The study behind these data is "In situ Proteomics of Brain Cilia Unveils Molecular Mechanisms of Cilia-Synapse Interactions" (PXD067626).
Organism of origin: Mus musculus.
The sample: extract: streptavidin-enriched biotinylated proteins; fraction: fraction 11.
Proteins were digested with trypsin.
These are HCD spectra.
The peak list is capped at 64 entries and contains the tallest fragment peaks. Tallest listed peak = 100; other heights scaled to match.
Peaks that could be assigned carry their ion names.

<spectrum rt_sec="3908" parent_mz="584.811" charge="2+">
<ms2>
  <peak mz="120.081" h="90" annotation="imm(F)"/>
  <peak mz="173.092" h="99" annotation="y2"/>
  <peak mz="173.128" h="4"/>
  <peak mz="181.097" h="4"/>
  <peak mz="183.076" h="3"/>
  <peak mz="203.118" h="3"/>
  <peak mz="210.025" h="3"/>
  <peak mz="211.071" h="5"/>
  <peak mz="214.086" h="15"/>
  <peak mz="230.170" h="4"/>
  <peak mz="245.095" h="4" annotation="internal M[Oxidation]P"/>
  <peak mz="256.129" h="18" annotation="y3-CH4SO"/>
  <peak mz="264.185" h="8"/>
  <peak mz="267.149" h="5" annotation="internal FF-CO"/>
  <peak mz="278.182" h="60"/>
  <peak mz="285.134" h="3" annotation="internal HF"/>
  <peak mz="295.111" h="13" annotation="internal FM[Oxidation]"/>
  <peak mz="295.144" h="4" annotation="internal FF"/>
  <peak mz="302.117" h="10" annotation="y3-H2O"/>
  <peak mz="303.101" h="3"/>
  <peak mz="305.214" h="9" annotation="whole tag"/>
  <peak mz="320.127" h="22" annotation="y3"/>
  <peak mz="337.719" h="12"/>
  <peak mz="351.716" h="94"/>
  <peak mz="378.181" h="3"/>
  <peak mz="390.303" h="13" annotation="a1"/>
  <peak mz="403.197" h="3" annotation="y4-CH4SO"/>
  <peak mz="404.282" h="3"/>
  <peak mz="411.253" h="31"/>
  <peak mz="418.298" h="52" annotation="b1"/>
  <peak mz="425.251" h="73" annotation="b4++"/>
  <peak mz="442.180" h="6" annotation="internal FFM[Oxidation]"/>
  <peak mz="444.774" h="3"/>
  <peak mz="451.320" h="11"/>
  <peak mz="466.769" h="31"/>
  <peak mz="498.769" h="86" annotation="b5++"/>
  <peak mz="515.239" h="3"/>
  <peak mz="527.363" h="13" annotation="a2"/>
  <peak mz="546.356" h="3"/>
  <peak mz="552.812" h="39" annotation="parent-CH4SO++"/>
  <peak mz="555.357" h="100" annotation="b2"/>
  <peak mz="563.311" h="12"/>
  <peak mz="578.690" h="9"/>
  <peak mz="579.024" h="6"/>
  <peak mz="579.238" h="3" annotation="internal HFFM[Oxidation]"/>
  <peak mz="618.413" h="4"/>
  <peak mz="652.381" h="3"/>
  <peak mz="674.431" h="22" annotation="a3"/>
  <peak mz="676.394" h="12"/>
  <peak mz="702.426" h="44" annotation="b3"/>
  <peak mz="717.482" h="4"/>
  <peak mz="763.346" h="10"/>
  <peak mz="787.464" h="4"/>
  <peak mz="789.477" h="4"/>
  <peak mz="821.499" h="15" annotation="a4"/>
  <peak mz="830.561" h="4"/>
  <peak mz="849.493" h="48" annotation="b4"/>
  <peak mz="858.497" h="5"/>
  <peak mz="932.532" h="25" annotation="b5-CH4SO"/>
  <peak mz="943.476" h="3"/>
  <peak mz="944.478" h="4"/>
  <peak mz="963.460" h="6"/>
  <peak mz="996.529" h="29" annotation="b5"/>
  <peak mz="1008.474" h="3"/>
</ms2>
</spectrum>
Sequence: [TMTpro]-LHFFM[Oxidation]PG
Match confidence: 0.95
Modifications: a TMTpro tag on the N-terminus and oxidation on M5 | Calculated mass: 1167.6071 Da | Backbone bonds with an ion: 5 of 6 | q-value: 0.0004